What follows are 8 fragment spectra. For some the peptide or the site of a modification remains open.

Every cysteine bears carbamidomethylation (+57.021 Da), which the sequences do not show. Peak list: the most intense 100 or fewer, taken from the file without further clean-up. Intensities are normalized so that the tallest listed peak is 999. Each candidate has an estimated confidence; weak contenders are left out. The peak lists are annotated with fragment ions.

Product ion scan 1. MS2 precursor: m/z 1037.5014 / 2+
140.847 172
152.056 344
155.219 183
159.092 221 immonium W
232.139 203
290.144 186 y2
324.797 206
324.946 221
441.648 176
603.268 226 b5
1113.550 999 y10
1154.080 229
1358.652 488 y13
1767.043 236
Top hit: IGWMDIGSTPEIQLGADDR [low]
Neutral mass: 2072.988 Da

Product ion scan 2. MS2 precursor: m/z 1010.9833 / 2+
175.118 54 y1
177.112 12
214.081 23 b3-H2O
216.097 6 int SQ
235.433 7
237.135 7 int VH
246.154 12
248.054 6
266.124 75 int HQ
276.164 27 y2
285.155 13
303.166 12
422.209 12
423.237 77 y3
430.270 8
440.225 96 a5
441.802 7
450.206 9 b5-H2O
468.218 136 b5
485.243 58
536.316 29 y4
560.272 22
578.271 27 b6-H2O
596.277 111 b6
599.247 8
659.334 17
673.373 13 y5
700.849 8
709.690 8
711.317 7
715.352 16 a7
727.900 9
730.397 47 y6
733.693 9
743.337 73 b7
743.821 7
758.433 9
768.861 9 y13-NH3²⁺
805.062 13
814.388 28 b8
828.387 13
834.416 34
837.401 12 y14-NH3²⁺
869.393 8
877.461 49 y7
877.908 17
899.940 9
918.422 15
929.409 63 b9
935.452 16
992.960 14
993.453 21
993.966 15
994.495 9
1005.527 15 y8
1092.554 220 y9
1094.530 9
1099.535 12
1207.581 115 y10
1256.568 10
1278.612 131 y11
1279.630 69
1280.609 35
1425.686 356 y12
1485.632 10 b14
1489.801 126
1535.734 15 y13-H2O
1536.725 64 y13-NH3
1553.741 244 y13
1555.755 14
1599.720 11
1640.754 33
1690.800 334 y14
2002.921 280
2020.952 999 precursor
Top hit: GSSVHQFADSQFGHIFTR [very high]
PTMs: none
Precursor mass error: -1.5 ppm
Backbone bonds with an ion: 14 of 17
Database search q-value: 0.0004
Organism: Caenorhabditis elegans
Neutral mass: 2019.952 Da

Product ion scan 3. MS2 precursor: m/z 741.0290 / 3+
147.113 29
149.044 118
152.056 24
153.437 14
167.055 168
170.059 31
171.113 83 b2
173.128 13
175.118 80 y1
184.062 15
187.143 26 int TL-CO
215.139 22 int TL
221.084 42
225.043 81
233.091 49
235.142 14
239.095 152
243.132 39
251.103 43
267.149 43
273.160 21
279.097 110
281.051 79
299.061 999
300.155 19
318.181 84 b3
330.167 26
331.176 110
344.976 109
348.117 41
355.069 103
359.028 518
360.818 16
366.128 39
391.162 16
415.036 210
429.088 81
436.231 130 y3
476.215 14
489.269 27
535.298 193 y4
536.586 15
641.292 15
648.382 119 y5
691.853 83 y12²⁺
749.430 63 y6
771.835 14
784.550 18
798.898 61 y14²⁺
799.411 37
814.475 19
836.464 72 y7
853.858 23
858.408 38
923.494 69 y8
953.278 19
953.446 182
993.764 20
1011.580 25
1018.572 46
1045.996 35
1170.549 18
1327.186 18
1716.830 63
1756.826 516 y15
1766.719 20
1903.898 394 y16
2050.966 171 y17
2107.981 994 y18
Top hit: IGFFCVDRDSTSSTLVFNR [very high]
PTMs: only the fixed ones
Precursor mass error: +0.8 ppm
Backbone bonds with an ion: 13 of 18
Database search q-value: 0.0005
Organism: Caenorhabditis elegans
Neutral mass: 2220.065 Da

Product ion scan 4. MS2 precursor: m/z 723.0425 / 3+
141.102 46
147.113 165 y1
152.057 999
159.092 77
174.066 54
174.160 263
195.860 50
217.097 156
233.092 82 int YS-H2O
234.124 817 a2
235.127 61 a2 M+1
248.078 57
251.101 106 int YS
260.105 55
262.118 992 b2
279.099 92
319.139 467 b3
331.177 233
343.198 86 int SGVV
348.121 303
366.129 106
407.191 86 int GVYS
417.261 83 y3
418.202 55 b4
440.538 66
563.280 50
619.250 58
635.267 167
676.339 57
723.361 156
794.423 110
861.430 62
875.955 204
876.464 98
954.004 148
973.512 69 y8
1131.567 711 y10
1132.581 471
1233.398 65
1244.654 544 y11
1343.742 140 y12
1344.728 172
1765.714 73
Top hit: NFGVYSGVVIGTANLEENRK [high]
PTMs: none
Precursor mass error: -0.6 ppm
Backbone bonds with an ion: 9 of 19
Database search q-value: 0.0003
Organism: Caenorhabditis elegans
Neutral mass: 2166.106 Da

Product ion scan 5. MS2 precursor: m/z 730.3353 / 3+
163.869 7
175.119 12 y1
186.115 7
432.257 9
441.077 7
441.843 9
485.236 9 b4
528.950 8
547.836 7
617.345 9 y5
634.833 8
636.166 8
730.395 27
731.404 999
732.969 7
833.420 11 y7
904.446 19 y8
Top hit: NQEIYTQFTCATDTNNIR [high]
PTMs: only the fixed ones
Precursor mass error: -0.7 ppm
Backbone bonds with an ion: 5 of 17
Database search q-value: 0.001
Organism: Caenorhabditis elegans
Neutral mass: 2187.984 Da

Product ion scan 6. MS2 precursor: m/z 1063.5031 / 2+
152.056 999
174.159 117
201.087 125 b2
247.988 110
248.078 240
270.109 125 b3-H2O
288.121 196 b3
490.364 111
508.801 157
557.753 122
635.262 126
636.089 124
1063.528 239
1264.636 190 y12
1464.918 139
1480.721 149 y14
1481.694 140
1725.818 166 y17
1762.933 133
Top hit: AESISSASESSEDSESVAILK [high]
PTMs: none
Precursor mass error: +0.3 ppm
Backbone bonds with an ion: 5 of 20
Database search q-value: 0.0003
Organism: Caenorhabditis elegans
Neutral mass: 2124.992 Da

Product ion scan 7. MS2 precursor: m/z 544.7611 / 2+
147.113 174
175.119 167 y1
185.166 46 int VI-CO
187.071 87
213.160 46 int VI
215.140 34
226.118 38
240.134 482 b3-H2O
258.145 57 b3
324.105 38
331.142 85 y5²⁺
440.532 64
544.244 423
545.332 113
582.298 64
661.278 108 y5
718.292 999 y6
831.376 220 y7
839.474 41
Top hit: ASVIGPNCDR [high]
PTMs: only the fixed ones
Precursor mass error: -0.4 ppm
Backbone bonds with an ion: 4 of 9
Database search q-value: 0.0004
Organism: Caenorhabditis elegans
Neutral mass: 1087.508 Da

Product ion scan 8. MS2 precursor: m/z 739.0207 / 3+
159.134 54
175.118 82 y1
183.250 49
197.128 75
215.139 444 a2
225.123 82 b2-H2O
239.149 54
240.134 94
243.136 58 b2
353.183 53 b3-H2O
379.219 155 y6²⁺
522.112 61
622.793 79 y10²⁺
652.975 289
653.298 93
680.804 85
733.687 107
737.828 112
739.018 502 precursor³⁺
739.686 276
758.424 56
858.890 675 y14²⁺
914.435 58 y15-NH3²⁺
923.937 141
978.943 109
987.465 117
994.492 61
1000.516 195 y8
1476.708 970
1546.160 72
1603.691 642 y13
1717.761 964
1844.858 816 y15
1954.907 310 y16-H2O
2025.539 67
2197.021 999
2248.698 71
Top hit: EIQKLEDDEDNESPEIRR [high]
PTMs: none
Precursor mass error: +0.1 ppm
Backbone bonds with an ion: 8 of 17
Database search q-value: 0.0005
Organism: Caenorhabditis elegans
Neutral mass: 2214.040 Da

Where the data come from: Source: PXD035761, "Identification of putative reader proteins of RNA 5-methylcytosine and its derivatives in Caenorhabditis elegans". The origin of the sample is Caenorhabditis elegans. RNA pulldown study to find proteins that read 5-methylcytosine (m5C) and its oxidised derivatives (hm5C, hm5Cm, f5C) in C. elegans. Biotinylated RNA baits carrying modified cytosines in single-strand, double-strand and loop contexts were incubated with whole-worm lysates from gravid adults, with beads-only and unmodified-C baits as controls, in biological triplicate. Enzyme: trypsin. Data were collected on Q Exactive. Processing: isotope clusters collapsed and converted to charge 1; other peaks left as measured.